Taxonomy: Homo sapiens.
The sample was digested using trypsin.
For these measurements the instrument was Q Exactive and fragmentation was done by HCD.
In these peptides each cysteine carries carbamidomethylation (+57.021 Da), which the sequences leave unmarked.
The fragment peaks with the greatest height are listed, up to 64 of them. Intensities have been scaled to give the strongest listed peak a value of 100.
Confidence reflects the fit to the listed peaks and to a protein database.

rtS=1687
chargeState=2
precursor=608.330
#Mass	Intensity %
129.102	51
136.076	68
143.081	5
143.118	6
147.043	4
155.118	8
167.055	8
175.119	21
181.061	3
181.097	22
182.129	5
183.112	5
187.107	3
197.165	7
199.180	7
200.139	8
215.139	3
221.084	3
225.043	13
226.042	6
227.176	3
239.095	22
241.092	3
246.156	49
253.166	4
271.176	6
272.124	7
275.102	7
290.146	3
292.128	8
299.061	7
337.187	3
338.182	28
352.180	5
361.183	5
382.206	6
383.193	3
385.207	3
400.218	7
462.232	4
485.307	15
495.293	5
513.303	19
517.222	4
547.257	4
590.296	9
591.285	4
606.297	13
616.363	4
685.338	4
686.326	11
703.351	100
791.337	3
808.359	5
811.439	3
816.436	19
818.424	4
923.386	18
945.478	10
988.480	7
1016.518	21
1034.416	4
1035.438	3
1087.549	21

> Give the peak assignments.
Imm-Y (136.076), int(AA) (143.081), y1 (175.119), b2-H2O (182.129), b2-NH3 (183.112), b2 (200.139), b3-H2O (253.166), b3 (271.176), int(AAE) (272.124), y2 (338.182), y6++ (352.180), b4-H2O (382.206), b4-NH3 (383.193), int(AAEL) (385.207), b4 (400.218), a5 (485.307), b5-H2O (495.293), b5 (513.303), y5 (606.297), y6-NH3 (686.326), y6 (703.351), y7 (816.436), y8 (945.478), y9 (1016.518), y10 (1087.549)

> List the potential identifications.
1) KAAELPPGNYR 0.99

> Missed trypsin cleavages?
Yes; the enzyme missed 1, after K1.